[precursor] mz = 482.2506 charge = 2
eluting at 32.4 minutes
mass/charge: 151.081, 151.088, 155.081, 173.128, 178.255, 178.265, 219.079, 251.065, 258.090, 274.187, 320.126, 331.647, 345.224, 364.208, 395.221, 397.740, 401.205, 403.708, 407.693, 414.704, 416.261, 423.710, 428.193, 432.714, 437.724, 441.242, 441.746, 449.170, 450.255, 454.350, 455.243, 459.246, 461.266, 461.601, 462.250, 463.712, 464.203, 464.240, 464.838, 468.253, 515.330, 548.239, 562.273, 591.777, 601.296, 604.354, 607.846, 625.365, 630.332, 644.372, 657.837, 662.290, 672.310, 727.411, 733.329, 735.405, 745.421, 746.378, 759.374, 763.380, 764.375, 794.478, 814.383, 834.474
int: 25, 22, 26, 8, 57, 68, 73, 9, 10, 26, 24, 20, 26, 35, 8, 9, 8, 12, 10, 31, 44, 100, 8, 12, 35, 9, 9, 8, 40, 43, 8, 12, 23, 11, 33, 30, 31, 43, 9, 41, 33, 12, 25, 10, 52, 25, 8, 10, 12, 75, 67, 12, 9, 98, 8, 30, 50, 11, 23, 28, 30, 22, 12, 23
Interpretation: M[+15.9949]ATEVAARV
P(correct): 99%
Modifications: oxidation on M1; Calculated monoisotopic mass: 962.4855 Da; Bonds covered: 7 of 8; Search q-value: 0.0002; Protein: Inositol-trisphosphate 3-kinase B (ITPKB, P27987); Protein positions: 302-310; Species: Homo sapiens; Precursor neutral mass: 962.487 Da; Residues the ladder does not order: M1-A2
Assignments: y2 +RV = 274.187 | y3 +A = 345.224 | y4 +A = 416.261 | y5 +V = 515.330 | y6 +E = 644.372 | y7 +T = 745.421 | b2 +M[+15.9949]A = 219.079 | b3 +T = 320.126 | b4 +E = 449.170 | b5 +V = 548.239 | b8++ +AAR = 423.710 | y7-H2O = 727.411 | y7-H2O++ = 364.208 | b2-CH4SO = 155.081 | b8-H2O++ = 414.704 | ATEV internal = 401.205

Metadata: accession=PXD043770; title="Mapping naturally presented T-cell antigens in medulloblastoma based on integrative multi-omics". organism=Homo sapiens. Experimental condition: material: brain tumor tissue; clinical group: medulloblastoma; extract: HLA class I immunoprecipitation (W6/32). Digestion enzyme: none used. Instrument = Orbitrap Fusion Lumos; fragmentation = CID.